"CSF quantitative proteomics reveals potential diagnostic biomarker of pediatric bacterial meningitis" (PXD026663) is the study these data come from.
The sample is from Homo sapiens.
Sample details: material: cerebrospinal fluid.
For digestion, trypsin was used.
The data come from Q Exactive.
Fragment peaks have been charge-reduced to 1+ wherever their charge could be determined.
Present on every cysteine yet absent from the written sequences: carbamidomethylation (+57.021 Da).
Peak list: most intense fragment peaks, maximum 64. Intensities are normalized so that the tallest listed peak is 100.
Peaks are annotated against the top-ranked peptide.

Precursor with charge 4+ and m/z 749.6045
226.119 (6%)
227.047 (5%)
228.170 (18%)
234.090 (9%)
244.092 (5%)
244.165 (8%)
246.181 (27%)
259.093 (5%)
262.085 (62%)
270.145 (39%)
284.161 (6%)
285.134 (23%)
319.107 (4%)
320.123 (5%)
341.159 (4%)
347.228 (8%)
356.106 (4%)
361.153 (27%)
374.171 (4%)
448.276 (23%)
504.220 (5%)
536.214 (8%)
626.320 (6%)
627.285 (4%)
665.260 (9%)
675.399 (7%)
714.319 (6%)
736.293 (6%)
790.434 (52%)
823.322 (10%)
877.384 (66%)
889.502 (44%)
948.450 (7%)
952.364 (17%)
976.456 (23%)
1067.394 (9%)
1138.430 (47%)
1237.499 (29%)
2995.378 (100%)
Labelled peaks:
246.181	y_2 +VK
347.228	y_3 +T
448.276	y_4 +T
675.399	y_6 +QV
790.434	y_7 +D
889.502	y_8 +V
504.220	b_3 +W[Dioxidation]ER
877.384	b_6 +PFE
976.456	b_7 +V
228.170	y_2-H2O
320.123	a_2
2995.378	precursor
374.171	int(PFE)
Call: W[Dioxidation]ERPFEVKDTEEEDFHVDQVTTVK
Match confidence: 0.40